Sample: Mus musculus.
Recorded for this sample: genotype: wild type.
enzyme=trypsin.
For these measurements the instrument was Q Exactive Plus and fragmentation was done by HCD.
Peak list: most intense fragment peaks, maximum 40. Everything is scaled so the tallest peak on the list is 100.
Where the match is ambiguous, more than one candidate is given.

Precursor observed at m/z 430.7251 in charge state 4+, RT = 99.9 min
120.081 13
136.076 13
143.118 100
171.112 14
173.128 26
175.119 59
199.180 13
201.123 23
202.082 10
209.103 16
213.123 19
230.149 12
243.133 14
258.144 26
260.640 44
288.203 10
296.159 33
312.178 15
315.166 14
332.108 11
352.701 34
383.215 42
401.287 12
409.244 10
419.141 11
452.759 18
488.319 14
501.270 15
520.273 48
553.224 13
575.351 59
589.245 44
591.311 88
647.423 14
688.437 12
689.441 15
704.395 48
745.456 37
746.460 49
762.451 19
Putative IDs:
- [Carbamidomethyl]-LSTDDLNSLIAHAHR (favoured, 80%)
- none of these (outside chance, 20%)
Matched peaks: 175.119 = y1; 312.178 = y2; 383.215 = y3; 520.273 = y4; 260.640 = y4^2; 591.311 = y5; 296.159 = y5^2; 704.395 = y6; 352.701 = y6^2; 409.244 = y7^2; 452.759 = y8^2; 171.112 = b1; 258.144 = b2; 589.245 = b5; 501.270 = y9-NH3^2; 143.118 = a1; 230.149 = a2; 173.128 = int. SL-CO; 201.123 = int. SL; 202.082 = int. NS; 209.103 = int. AH; 315.166 = int. LNS; 332.108 = int. TDD; 419.141 = int. STDD